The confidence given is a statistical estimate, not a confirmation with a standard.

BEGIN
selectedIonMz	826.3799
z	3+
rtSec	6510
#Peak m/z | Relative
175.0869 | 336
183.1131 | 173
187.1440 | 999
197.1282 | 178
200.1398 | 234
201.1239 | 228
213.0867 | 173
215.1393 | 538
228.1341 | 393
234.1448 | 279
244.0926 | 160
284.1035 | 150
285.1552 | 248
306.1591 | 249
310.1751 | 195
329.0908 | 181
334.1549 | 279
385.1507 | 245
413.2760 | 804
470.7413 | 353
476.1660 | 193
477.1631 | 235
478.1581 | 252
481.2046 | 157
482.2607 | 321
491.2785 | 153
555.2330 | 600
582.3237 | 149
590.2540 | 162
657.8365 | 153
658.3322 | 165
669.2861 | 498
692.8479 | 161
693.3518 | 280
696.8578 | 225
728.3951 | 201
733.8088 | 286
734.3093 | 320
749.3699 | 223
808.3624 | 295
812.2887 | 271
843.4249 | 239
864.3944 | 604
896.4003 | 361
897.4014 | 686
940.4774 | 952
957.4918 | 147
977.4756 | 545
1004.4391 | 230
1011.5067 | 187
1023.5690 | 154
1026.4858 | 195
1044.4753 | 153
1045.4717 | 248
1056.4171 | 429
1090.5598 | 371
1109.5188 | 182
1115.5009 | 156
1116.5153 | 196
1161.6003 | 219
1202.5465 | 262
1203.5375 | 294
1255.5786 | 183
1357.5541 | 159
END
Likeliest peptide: FWAHEHWDLDEAPDFVTFSK, almost certain, 99%
Molecular formula: C118H153N27O33
Precursor mass error: +2.2 ppm
Cleavages seen: 10 of 19
Source protein: Uncharacterized protein (NEMVEDRAFT_v1g137575, A7SY55)
Residues: 18-37
Stretches of unproven order: F1-W2, A3-D8, F15-V16, T17-F18, S19-K20
Matched peaks: 234.1448 y2 +SK | 482.2607 y4 +TF | 728.3951 y6 +FV | 843.4249 y7 +D | 940.4774 y8 +P | 470.7413 y8++ | 1011.5067 y9 +A | 1255.5786 y11 +DE | 334.1549 b2 +FW | 555.2330 b8++ | 669.2861 b10++ +LD | 733.8088 b11++ +E | 306.1591 a2 | 734.3093 b11++ iso1

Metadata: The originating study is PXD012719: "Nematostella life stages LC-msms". The sample was taken from Nematostella vectensis. Protein digestion was performed with trypsin. Peptides were fragmented with HCD and the spectra were recorded on Q Exactive.